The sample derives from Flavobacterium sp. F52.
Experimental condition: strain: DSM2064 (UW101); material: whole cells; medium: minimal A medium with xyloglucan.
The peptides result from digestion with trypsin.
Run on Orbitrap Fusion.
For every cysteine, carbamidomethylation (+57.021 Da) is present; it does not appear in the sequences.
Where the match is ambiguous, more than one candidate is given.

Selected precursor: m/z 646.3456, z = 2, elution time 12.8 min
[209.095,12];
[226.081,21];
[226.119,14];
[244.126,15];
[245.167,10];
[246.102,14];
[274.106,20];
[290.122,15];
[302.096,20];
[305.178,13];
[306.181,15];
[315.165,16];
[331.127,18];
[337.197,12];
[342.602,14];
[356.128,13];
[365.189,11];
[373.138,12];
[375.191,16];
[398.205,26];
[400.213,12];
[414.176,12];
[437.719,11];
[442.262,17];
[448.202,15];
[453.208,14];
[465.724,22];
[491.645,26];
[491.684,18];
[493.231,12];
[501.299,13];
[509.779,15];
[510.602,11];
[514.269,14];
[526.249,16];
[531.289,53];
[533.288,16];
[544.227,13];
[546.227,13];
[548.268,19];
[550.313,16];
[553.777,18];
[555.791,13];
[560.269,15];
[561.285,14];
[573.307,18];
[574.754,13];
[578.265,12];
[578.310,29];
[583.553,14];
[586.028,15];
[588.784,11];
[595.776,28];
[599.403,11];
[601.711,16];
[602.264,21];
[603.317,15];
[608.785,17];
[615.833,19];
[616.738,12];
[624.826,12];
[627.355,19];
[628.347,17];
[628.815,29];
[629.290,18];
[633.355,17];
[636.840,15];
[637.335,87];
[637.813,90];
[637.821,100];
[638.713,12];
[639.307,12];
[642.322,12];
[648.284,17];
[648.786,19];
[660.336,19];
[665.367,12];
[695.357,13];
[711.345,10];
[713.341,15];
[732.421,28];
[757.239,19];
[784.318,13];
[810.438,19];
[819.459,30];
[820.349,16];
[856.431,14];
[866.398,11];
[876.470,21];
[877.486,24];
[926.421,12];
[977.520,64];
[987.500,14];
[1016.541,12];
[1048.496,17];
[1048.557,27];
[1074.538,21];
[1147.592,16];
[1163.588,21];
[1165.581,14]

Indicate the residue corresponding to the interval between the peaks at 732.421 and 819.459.
A gap of 87.038 fits serine (S), residue mass 87.032.

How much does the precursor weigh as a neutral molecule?
1290.677 Da, i.e. (m/z − 1.00728) × 2.

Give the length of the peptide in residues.
Its length is 13 residues.

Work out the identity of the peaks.
y3 305.178; y6 633.355; y7 732.421; y8 819.459; y9 876.470; y10 977.520; y11 1048.557; y12 1163.588; b2 244.126; b3 315.165; b6 560.269; b9^2 437.719; b10 987.500; b11 1074.538; b2-18 226.119; b4-18 398.205; b7-17 642.322; b9-18 856.431; precursor-18^2 637.335; precursor-17^2 637.821

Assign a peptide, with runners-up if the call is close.
KDATGSVSQISAK
Confidence: firm

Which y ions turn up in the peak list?
y3, y6, y7, y8, y9, y10, y11 and y12.

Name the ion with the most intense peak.
The signal at m/z 637.821 corresponds to precursor-17^2, namely the whole peptide after loss of ammonia.

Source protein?
Iron complex outermembrane recepter protein (SAMN02927916_0526, A0ABY0L924, Flavobacterium anhuiense), residues 117 to 129; number of other genes with the same peptide: 2.

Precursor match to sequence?
The mass error is -1.0 ppm, as the calculated m/z is 646.3462.